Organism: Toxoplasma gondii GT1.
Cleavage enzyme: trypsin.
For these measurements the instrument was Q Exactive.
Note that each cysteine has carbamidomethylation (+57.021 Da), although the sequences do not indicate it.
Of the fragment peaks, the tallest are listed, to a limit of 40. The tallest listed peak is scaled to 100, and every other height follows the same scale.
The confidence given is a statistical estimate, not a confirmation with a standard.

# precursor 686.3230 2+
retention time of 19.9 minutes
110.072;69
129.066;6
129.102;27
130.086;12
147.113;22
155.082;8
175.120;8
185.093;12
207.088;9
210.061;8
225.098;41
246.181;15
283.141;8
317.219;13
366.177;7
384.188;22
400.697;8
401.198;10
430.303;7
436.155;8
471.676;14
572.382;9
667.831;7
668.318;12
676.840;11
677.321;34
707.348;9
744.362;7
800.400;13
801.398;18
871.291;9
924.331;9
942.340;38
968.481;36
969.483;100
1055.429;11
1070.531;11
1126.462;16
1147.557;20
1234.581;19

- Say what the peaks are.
  147.113	y1 +K
246.181	y2 +V
317.219	y3 +A
430.303	y4 +L
572.382	y6 +AA
1147.557	y11
1234.581	y12 +S
225.098	b2 +HS
436.155	b8++
942.340	b9 +A
471.676	b9++
1055.429	b10 +L
1126.462	b11 +A
129.102	y1-H2O
130.086	y1-NH3
207.088	b2-H2O
924.331	b9-H2O
677.321	precursor-H2O++
110.072	imm H

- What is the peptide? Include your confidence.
  HSTDEDDAALAVK [high, 99%]

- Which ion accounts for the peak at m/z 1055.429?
  m/z 1055.429 is labelled b10, which refers to the first 10 residues (HSTDEDDAAL), charge 1+.

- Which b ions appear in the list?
  b2, b8, b9, b10 and b11.